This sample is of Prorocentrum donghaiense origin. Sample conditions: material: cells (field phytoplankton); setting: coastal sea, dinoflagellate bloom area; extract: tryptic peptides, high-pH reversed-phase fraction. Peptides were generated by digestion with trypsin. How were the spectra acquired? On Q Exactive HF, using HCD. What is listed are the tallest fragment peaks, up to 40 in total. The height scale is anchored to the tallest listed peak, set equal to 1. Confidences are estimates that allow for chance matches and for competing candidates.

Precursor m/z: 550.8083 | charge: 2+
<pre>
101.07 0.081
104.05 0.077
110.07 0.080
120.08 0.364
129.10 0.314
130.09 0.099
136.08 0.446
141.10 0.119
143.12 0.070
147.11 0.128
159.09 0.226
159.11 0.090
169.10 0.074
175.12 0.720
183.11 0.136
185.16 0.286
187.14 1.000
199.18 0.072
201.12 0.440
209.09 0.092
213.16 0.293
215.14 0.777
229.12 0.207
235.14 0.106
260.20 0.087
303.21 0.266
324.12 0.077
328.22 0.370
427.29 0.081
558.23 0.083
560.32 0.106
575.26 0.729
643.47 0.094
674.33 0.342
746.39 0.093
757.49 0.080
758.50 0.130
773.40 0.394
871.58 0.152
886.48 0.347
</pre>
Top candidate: TLLVVPGMDR (confident, 99%)
Modified residues: none; Error: -3.6 ppm; Bond coverage: 5 of 9; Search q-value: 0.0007; From protein: Helicase ATP-binding domain-containing protein (PCOR1329_LOCUS34398, A0ABN9T0K2); Neutral mass: 1099.602 Da; Order not shown by the fragments: T1-L2, P6-D9
Fragment annotation:
ion	m/z
y1	175.12
y5	575.26
y6	674.33
y7	773.40
y8	886.48
b2	215.14
b3	328.22
b4	427.29
y5-17	558.23
a2	187.14
internal LV-28	185.16
internal LV	213.16
Imm-M	104.05